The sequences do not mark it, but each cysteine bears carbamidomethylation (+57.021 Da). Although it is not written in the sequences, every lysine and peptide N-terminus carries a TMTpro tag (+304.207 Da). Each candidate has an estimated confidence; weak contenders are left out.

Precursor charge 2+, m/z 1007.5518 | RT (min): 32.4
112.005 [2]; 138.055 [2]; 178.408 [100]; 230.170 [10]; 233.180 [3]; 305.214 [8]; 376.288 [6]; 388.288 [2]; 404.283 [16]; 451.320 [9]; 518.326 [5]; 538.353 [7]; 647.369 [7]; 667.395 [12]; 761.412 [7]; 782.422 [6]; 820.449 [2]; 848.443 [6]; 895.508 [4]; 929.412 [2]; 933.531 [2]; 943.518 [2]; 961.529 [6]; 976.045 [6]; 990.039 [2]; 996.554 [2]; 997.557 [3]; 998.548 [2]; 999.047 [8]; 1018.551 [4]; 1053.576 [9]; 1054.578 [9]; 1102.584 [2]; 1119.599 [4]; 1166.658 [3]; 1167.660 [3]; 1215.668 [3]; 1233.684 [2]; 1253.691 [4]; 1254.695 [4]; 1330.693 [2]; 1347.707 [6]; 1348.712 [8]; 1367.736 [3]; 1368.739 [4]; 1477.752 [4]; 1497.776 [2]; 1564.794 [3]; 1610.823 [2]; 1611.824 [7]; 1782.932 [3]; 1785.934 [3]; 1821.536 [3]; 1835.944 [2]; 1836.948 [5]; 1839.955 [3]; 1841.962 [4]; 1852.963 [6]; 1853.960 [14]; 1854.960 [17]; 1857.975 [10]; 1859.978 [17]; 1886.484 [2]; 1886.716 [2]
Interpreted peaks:
ion	m/z
y1 +K	451.32
y2 +S	538.35
y3 +E	667.40
y4 +D	782.42
y5 +L	895.51
y6 +T	996.55
y7 +G	1053.58
y8 +L	1166.66
y9 +S	1253.69
y10 +N	1367.74
y12 +NE	1610.82
b1 +V	404.28
b2 +N	518.33
b3 +E	647.37
b4 +N	761.41
b5 +S	848.44
b6 +L	961.53
b7 +G	1018.55
b8 +T	1119.60
b10 +LD	1347.71
b6-H2O	943.52
b10-NH3	1330.69
a1	376.29
a5	820.45
a6	933.53
precursor-H2O 2+	998.55
precursor-NH3 2+	999.05
whole tag	305.21
y7 isotope	1054.58
y8 isotope	1167.66
y9 isotope	1254.70
b10 isotope	1348.71
y10 isotope	1368.74
Leading candidate: VNENSLGTLDESK, 99%
Elemental formula: C73[13C]14H146N18[15N]4O31 | Theoretical neutral mass: 2013.0875 Da | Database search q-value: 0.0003 | Protein match: WW domain-binding protein 4 (WBP4, O75554) | Organism: Homo sapiens | Neutral mass: 2013.089 Da

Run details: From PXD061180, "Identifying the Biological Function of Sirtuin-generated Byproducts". Sample species: Homo sapiens. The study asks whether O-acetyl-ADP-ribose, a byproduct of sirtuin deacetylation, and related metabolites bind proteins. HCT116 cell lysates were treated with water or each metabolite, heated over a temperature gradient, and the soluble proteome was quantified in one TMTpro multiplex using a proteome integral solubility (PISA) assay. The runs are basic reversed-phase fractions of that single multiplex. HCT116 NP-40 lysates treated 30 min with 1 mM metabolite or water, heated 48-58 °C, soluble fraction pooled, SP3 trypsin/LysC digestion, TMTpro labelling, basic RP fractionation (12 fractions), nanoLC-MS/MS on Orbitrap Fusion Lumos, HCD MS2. Sample details: strain: HCT116; material: cell lysate; extract: soluble fraction after 48-58 °C heat gradient; multiplexed treatments: water control, O-acetyl-ADP-ribose, ADP-ribose, nicotinamide, NAD, AMP (1 mM each). The protease used was trypsin. Precursors were fragmented using HCD; instrument: Orbitrap Fusion Lumos.